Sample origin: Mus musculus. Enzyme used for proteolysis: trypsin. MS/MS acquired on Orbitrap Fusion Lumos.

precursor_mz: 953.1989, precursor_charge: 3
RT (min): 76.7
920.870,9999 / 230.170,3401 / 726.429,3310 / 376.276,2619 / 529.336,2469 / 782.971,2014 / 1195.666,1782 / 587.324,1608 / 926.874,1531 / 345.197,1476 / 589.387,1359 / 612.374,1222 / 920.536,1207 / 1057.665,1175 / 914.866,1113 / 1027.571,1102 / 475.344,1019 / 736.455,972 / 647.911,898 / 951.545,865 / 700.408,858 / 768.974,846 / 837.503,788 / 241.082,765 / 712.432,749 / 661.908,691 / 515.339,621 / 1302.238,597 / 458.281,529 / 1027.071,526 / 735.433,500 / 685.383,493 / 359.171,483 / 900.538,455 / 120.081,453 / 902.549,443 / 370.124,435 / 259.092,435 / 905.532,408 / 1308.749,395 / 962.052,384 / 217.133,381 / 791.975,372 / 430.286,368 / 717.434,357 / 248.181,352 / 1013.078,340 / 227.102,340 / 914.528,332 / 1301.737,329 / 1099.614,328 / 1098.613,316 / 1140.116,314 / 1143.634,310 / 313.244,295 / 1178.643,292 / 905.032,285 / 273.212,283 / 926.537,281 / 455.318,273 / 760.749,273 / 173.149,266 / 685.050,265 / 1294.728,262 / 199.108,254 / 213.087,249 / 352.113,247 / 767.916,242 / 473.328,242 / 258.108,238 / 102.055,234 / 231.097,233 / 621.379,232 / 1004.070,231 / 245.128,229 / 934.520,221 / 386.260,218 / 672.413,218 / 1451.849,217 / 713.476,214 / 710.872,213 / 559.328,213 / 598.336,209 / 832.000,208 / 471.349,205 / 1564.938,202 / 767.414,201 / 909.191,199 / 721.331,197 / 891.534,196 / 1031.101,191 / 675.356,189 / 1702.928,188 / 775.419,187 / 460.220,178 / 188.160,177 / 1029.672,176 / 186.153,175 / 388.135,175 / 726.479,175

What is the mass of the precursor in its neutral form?
2856.575 Da, from (m/z − 1.00728) × 3.

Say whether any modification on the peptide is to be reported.
Yes. Modification(s): a TMT 6/10/11-plex tag on the N-terminus, a TMT 6/10/11-plex tag on K5, phosphorylation on S7 and a TMT 6/10/11-plex tag on K18.

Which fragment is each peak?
{"immonium E": 102.06, "immonium F": 120.08, "PF-28 internal": 217.13, "tag ion": 230.17, "PF internal": 245.13, "b1": 345.20, "PFN internal": 359.17, "y1": 376.28, "a2": 430.29, "K[TMT6plex]P internal": 455.32, "b2": 458.28, "PFNT internal": 460.22, "IK[TMT6plex] internal": 471.35, "y2": 475.34, "b5^2+": 529.34, "a3": 559.33, "b3": 587.32, "y3": 589.39, "y8^2+": 598.34, "b7-98^2+": 612.37, "b8-98^2+": 661.91, "a4": 672.41, "b4": 700.41, "IEIK[TMT6plex] internal": 713.48, "PFNTFN internal": 721.33, "b9-98^2+": 726.43, "y4": 736.46, "b9^2+": 775.42, "b10-98^2+": 782.97, "y5": 837.50, "b12-98^2+": 905.03, "b12-98^2+ isotope": 905.53, "precursor-98^3+": 920.54, "y6-17": 934.52, "y6": 951.55, "b13-98^2+": 962.05, "a5": 1029.67, "b5": 1057.67, "y7": 1098.61, "y7 isotope": 1099.61, "y8-17": 1178.64, "y8": 1195.67, "y9": 1308.75, "b9-98": 1451.85, "b10-98": 1564.94, "y13-98": 1702.93}

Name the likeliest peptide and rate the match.
[TMT6plex]-DIEIK[TMT6plex]PS[Phospho]VELPFNTFNVK[TMT6plex]
Certainty: almost certain, 99%
Alternatives: -